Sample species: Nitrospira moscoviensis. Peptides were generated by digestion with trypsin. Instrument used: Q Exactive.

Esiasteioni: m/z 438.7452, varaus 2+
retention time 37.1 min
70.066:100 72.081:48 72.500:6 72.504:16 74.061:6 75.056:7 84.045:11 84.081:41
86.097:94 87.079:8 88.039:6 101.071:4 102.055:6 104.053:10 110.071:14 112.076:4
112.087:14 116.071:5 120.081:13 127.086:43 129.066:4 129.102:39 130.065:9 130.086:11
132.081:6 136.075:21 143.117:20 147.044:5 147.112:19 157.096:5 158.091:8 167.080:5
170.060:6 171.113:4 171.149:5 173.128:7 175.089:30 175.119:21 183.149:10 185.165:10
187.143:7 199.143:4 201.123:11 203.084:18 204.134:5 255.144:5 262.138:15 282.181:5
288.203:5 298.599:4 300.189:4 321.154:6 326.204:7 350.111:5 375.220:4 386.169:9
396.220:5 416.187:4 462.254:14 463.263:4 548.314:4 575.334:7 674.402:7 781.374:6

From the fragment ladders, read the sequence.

In neutral form, the 2+ precursor at m/z 438.7452 has a mass of 875.476 Da.

y ladder as read from the C-terminus, with water plus a proton (19.018) as the base:
y1 147.112: +128.094 = K
y2 262.138: +115.026 = D
y3 375.220: +113.082 = L/I
y4 462.254: +87.034 = S
y5 575.334: +113.080 = L/I
y6 674.402: +99.068 = V
From the last y ion to the intact peptide (MH+): 202.08 = possibly A + M, or C + V, or T + T (order not shown)

From these steps alone: [202.08]VLSLDK. Mass does not tell L from I, so L stands for either.

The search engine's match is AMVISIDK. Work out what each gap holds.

- AM: calculated 202.078, observed 202.08
The peptide's calculated mass is 875.479 Da.

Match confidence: secure, 99%
Labelled peaks: y1 at 147.112, y2 at 262.138, y3 at 375.220, y4 at 462.254, y5 at 575.334, y6 at 674.402, b2 at 203.084, y1-H2O at 129.102, y1-NH3 at 130.086, a2 at 175.089, VIS-H2O internal at 282.181, VIS internal at 300.189, imm V at 72.081, imm K-NH3 at 84.081, imm L/I at 86.097, imm D at 88.039, imm M at 104.053